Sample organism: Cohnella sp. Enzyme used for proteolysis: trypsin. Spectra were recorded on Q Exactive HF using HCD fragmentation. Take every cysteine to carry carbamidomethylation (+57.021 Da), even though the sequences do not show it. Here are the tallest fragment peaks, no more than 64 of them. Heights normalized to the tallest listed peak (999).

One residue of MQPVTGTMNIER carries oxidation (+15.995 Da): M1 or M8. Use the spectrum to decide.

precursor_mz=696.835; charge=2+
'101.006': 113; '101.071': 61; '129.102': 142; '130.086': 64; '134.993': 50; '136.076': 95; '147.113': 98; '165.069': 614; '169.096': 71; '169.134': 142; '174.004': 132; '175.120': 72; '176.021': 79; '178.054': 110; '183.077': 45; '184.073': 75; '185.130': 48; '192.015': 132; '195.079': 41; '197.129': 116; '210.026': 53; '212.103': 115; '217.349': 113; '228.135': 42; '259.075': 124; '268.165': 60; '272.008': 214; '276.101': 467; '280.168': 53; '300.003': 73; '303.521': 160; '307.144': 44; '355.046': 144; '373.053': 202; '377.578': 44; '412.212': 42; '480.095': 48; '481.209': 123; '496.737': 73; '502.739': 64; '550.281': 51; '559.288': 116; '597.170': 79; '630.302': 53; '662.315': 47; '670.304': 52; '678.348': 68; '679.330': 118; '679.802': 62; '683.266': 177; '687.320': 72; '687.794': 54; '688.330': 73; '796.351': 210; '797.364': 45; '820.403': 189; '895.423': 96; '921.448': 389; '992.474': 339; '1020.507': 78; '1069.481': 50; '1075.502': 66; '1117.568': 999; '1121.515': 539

M1 accounts for b2 at 276.101, y8 at 921.448 and y10 at 1117.568, which M8 cannot do. The peptide is M[Oxidation]QPVTGTMNIER; the site is M1.

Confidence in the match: very high
Peak identities:
101.071	immonium Q
175.120	y1
212.103	b2-64
259.075	b2-17
276.101	b2
550.281	y10-18^2
559.288	y10^2
688.330	parent-17^2
820.403	y7
921.448	y8
1020.507	y9
1117.568	y10